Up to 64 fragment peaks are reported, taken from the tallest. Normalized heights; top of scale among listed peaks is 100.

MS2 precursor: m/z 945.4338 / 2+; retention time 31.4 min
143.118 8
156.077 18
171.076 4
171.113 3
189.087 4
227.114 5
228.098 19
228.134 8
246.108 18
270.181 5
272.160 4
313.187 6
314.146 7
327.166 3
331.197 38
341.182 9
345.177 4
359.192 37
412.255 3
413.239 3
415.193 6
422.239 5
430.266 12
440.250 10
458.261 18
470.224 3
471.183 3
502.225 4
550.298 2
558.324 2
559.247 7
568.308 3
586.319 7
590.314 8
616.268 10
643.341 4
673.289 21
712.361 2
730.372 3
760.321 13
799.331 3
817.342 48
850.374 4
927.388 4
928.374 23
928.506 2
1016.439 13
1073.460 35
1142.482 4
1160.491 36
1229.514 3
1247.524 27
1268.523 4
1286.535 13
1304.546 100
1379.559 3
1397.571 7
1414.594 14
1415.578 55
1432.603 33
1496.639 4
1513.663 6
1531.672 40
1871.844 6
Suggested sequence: STGIVQGSSGAQGSGGGSTSAH, near certain
Mods: none
Monoisotopic mass: 1888.8511 Da
Precursor mass error: +1.0 ppm
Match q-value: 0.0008
Protein match: Histone-arginine methyltransferase CARM1 (CARM1, Q86X55)
Residues: 556-577
Residues the ladder does not order: S1-T2, A11-Q12
Fragment matches: GI-CO internal at 143.118, y1 at 156.077, b2-H2O at 171.076, GI internal at 171.113, b2 at 189.087, y2 at 227.114, b3-H2O at 228.098, VQ internal at 228.134, b3 at 246.108, GIV internal at 270.181, TGI internal at 272.160, y3 at 314.146, a4 at 331.197, b4-H2O at 341.182, b4 at 359.192, y4 at 415.193, a5 at 430.266, b5-H2O at 440.250, b5 at 458.261, y5 at 502.225, a6 at 558.324, y6 at 559.247, b6-H2O at 568.308, b6 at 586.319, y7 at 616.268, b7 at 643.341, y8 at 673.289, b8-H2O at 712.361, b8 at 730.372, y9 at 760.321, y10-H2O at 799.331, y10 at 817.342, y11-H2O at 927.388, y11-NH3 at 928.374, y12 at 1016.439, y13 at 1073.460, y14-H2O at 1142.482, y14 at 1160.491, y15-H2O at 1229.514, y15 at 1247.524, y16-H2O at 1286.535, y16 at 1304.546, y17-H2O at 1414.594, y17-NH3 at 1415.578, y17 at 1432.603, y18-H2O at 1513.663, y18 at 1531.672

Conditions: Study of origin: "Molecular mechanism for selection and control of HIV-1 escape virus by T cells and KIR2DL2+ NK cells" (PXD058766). The study covers Homo sapiens and Human immunodeficiency virus 1. Sample conditions: strain: CD4.221-C*12:02; material: B lymphoblastoid cells; treatment: HIV-1 NL4-3 PolV472A infection; genotype: virus Pol V472A mutant; time: 3 days post infection; extract: HLA class I peptides (W6/32 immunoprecipitation); fraction: odd fraction pool. Note that the peptides were measured with no protease digestion. The measurements were made on Q Exactive HF.